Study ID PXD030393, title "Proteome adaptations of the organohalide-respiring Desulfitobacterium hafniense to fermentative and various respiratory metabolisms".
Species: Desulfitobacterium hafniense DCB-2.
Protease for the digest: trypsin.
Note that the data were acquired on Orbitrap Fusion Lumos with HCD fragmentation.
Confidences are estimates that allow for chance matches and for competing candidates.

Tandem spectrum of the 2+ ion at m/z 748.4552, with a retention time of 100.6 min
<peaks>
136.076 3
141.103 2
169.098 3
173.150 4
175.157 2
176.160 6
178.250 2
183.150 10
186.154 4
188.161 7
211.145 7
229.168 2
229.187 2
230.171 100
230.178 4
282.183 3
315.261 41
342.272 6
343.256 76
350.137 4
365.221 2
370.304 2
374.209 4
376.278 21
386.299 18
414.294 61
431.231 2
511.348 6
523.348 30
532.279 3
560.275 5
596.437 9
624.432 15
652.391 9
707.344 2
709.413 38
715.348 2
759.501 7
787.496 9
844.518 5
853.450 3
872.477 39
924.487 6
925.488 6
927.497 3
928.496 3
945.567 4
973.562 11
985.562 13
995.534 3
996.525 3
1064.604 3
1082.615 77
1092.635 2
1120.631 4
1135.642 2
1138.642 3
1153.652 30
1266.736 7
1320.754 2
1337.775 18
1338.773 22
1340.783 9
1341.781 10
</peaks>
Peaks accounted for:
136.076 imm. Y
141.103 int AP-CO
169.098 int AP
183.150 int PL-CO
211.145 int PL
230.171 cleaved tag
282.183 int APL
315.261 a1
343.256 b1
350.137 int YGE
374.209 int PLY
376.278 y1
386.299 a2
414.294 b2
431.231 int PLYG
511.348 b3
523.348 y2
560.275 int PLYGE
596.437 a4
624.432 b4
652.391 y3
707.344 int PLYGEF
709.413 y4
759.501 a5
787.496 b5
844.518 b6
872.477 y5
945.567 a7
973.562 b7
985.562 y6
1064.604 y7-H2O
1082.615 y7
1092.635 a8
1120.631 b8
1135.642 y8-H2O
1153.652 y8
Peptide matches:
#1 [TMT6plex]-LAPLYGEFK[TMT6plex] (confidence 0.99)
PTMs: a TMT 6/10/11-plex tag on the N-terminus and a TMT 6/10/11-plex tag on K9
Calculated mass: 1494.8852 Da
Precursor error: +7.1 ppm
Matched intensity: 82%
Bonds covered: 8 of 8
Protein: Peptidase M16 domain protein (Dhaf_3667, B8FQZ7)
Protein positions: 201-209
Organism: Desulfitobacterium hafniense